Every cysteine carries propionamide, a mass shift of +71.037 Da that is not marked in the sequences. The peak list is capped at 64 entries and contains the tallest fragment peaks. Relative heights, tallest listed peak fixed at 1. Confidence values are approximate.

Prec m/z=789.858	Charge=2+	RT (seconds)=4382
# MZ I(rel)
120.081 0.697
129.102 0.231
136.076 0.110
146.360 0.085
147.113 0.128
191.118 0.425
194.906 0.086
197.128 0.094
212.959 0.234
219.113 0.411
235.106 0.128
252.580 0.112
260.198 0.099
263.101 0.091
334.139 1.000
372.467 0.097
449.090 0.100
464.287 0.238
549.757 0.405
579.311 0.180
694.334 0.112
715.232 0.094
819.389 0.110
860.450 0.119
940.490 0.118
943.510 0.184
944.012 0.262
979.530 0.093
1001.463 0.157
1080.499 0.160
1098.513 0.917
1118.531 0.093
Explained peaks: 147.113 -> y1+ +K, 260.198 -> y2+ +L, 464.287 -> y4+ +GF, 579.311 -> y5+ +D, 694.334 -> y6+ +D, 1001.463 -> y9+ +GSY, 1098.513 -> y10+ +P, 549.757 -> y10++, 219.113 -> b2+ +AF, 334.139 -> b3+ +D, 129.102 -> y1-H2O+, 1080.499 -> y10-H2O+, 191.118 -> a2+, 235.106 -> FD-CO internal, 263.101 -> FD internal, 120.081 -> immonium F, 136.076 -> immonium Y
Candidates, best first:
  AFDFPGSYDDGFLK - secure
Modifications: none
Theoretical neutral mass: 1577.7038 Da
Share of listed intensity explained: 74%
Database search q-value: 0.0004
Species: Bos taurus
Observed mass: 1577.701 Da
Order not fixed by the main ion series: A1-F2, G6-Y8, G11-F12

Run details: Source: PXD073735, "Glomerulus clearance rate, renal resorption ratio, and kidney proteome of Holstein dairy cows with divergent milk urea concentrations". The origin of the sample is Bos taurus. The enzyme used for digestion was trypsin. The measurements were made on Q Exactive HF.